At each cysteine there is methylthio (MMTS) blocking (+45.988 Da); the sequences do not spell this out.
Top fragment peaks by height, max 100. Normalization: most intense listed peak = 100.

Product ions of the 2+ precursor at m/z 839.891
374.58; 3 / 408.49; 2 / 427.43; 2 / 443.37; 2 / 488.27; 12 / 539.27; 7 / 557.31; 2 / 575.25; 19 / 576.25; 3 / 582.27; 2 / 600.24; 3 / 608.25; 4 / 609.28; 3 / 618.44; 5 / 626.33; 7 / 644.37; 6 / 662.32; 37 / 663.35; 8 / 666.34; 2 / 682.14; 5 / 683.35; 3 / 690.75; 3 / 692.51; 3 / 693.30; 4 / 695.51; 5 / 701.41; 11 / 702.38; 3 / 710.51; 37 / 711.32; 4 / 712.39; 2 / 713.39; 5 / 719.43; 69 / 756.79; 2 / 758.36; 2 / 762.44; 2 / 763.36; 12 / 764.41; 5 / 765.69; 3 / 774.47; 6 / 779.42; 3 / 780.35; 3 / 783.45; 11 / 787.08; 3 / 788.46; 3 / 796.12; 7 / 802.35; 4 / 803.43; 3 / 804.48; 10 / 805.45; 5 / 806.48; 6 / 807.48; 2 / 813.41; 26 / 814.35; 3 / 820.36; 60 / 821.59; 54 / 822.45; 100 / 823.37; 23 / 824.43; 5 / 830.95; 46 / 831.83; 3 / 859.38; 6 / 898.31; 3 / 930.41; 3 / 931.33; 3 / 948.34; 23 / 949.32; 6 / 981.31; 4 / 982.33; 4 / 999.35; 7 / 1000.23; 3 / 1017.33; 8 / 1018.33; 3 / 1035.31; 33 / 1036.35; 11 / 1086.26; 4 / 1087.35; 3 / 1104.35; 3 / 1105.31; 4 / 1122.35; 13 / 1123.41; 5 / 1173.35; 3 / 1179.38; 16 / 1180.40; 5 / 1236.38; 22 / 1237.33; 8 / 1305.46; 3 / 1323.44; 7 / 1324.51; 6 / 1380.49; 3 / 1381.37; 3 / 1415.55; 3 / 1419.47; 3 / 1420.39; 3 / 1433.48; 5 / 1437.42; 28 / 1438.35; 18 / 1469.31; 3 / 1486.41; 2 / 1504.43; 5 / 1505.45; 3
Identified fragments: 719.43 = y16 2+; 820.36 = y8; 830.95 = p-H2O 2+; 662.32 = y6 or y14 2+; 710.51 = y16-H2O 2+; 1035.31 = y10; 1437.42 = y16; 948.34 = y9; 1236.38 = y13; 575.25 = y5; 1438.35 = y16 isotope; 1179.38 = y12; 1122.35 = y11; 763.36 = y7; 488.27 = y4; 1036.35 = y10 isotope; 783.45 = y17 2+; 1237.33 = y13 isotope; 999.35 = b12-H2O; 1323.44 = y14; 539.27 = b7-H2O; 626.33 = b8-H2O; 949.32 = y9 isotope; 1324.51 = y14 isotope; 859.38 = b10; 1433.48 = b16; 1123.41 = y11 isotope; 1504.43 = b17; 1180.40 = y12 isotope; 764.41 = y7 isotope; 802.35 = y8-H2O; 930.41 = y9-H2O; 1505.45 = b17 isotope; 1380.49 = y15; 1419.47 = y16-H2O; 1381.37 = y15 isotope; 576.25 = y5 isotope; 898.31 = b11-H2O; 1173.35 = b14-H2O; 1415.55 = b16-H2O
Rank 1: IQGGSGGSSQGTSSNQAR (99%)
Modified residues: none
Calculated monoisotopic mass: 1677.7667 Da
Explained intensity: 58%
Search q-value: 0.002
Protein: Chitin-binding type-2 domain-containing protein (BEMITA_LOCUS8947, A0A9P0AEP4)

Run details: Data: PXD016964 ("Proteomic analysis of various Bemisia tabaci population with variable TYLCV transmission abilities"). The sample was sourced from Bemisia tabaci. Recorded for this sample: material: whole adult insects; medium: cotton seedlings. Digestion of the proteins employed trypsin. Acquired on LTQ Orbitrap Velos. Fragment masses are of low resolution, good to about 0.5 m/z.